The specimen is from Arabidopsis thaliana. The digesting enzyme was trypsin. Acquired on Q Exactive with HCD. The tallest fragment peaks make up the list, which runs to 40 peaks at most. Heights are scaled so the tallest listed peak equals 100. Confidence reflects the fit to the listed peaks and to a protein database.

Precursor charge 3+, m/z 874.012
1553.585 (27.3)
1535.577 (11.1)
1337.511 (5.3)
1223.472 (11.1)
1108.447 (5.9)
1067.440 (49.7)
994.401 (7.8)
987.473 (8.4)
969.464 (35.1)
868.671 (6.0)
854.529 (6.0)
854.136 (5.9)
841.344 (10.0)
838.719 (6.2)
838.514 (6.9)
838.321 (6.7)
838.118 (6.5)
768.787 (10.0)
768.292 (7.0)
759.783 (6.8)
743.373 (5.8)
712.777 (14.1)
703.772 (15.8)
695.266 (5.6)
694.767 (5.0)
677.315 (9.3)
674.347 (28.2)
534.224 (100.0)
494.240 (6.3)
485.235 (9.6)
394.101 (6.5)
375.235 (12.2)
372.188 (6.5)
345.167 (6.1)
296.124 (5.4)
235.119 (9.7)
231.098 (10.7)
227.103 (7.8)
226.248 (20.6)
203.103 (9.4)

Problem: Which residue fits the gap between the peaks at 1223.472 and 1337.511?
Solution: Observed 114.039, residue mass 114.043, matched to asparagine (N).

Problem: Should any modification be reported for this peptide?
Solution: Yes. What should be reported: phosphorylation on S17.

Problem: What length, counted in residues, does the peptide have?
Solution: The peptide has 23 residues.

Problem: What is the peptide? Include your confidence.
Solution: HPQWQSDDGGDNSEPES[Phospho]PSDSLR, probability 99%

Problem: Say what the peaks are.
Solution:
375.235 y3
674.347 y6
841.344 y7
1067.440 y9
534.224 y9(2+)
235.119 b2
677.315 b5
994.401 b8
1108.447 b10
1223.472 b11
1337.511 b12
712.777 b13(2+)
1553.585 b14
743.373 y7-98
372.188 y7-98(2+)
969.464 y9-98
485.235 y9-98(2+)
345.167 b3-18
703.772 b13-18(2+)
1535.577 b14-18
768.292 b14-18(2+)
768.787 b14-17(2+)
227.103 internal EP
394.101 internal PES[Phospho]

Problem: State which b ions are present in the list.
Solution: b2, b5, b8, b10, b11, b12, b13 and b14.

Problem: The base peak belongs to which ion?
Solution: m/z 534.224 is assigned as y9(2+), that is, the last 9 residues (PESPSDSLR), charge 2+.

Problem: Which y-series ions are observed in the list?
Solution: y3, y6, y7 and y9.